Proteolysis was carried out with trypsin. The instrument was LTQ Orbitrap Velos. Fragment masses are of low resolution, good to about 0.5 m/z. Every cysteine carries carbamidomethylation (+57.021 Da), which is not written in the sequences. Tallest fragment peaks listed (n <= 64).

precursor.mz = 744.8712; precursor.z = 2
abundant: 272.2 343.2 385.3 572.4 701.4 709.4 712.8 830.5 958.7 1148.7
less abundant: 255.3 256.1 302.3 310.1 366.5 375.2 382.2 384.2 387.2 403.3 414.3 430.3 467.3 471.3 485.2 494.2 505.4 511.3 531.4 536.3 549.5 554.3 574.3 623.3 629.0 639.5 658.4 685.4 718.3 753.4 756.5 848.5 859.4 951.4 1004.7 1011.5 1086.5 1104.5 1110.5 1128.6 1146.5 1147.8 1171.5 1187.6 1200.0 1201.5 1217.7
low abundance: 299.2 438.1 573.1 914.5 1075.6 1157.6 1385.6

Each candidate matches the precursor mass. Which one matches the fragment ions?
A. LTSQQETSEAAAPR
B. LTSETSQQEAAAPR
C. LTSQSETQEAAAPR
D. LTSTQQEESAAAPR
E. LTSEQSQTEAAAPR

Answer: D

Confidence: 99%
Peaks accounted for:
- y2, 272.2
- b3, 302.3
- y3, 343.2
- b4-H2O, 385.3
- b4, 403.3
- y4, 414.3
- y5-H2O, 467.3
- y5, 485.2
- b5, 531.4
- y6-H2O, 554.3
- y6, 572.4
- y7, 701.4
- y8, 830.5
- y9, 958.7
- b10, 1075.6
- y10, 1086.5
- b11-H2O, 1128.6
- b11, 1146.5
- y11, 1187.6
- b12, 1217.7